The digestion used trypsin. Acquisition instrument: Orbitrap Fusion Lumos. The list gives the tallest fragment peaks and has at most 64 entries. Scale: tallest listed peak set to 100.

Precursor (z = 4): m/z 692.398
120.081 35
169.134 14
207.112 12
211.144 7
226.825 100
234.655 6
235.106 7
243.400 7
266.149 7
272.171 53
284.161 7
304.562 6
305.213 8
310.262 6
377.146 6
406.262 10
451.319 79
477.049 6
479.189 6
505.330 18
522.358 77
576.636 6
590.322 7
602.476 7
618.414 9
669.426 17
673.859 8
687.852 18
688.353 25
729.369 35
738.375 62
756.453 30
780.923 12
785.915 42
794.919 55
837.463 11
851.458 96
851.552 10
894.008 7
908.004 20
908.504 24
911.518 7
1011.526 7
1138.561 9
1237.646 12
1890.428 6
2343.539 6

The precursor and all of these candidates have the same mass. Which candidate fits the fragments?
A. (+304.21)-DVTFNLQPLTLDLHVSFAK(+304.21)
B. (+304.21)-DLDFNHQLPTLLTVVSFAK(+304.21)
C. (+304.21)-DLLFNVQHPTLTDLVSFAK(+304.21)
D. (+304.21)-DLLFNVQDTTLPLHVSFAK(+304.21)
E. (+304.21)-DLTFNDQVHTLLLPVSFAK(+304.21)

(+304.21)-DLTFNDQVHTLLLPVSFAK(+304.21), choice E.

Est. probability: 99%
Marked peaks: 451.319 = y(1) +K(+304.21); 522.358 = y(2) +A; 669.426 = y(3) +F; 756.453 = y(4) +S; 1138.561 = b(7); 1237.646 = b(8) +V; 687.852 = b(9)++ +H; 738.375 = b(10)++ +T; 794.919 = b(11)++ +L; 851.458 = b(12)++ +L; 908.004 = b(13)++ +L; 729.369 = b(10)-H2O++; 785.915 = b(11)-H2O++; 505.330 = a(2); 207.112 = int SF-CO; 211.144 = int LP; 235.106 = int SF; 266.149 = int PVS-H2O; 284.161 = int PVS; 377.146 = int FND; 120.081 = immonium F; 305.213 = cleaved tag; 688.353 = b(9)++ isotope; 908.504 = b(13)++ isotope